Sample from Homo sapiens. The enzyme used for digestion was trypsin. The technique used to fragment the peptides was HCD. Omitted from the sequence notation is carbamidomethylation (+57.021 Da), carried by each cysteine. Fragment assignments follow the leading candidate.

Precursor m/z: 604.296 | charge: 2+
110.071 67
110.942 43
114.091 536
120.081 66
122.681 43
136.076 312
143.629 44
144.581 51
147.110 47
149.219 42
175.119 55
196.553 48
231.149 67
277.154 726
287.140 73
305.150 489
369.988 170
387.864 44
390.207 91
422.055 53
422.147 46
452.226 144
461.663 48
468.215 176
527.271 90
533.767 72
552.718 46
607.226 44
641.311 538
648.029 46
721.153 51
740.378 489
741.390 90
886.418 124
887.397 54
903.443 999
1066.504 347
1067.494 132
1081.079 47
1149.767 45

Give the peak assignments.
110.071 is imm. H | 114.091 is a1+ | 136.076 is imm. Y | 175.119 is y1+ | 277.154 is a2+ | 287.140 is b2-H2O+ | 305.150 is b2+ | 390.207 is y3+ | 452.226 is y7++ | 468.215 is b3+ | 527.271 is y4+ | 641.311 is y5+ | 740.378 is y6+ | 886.418 is y7-NH3+ | 903.443 is y7+ | 1066.504 is y8+

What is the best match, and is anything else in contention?
(ac)-VYYVNHNTR, near certain, 99%

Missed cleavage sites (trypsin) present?
Zero.

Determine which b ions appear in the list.
b2 and b3.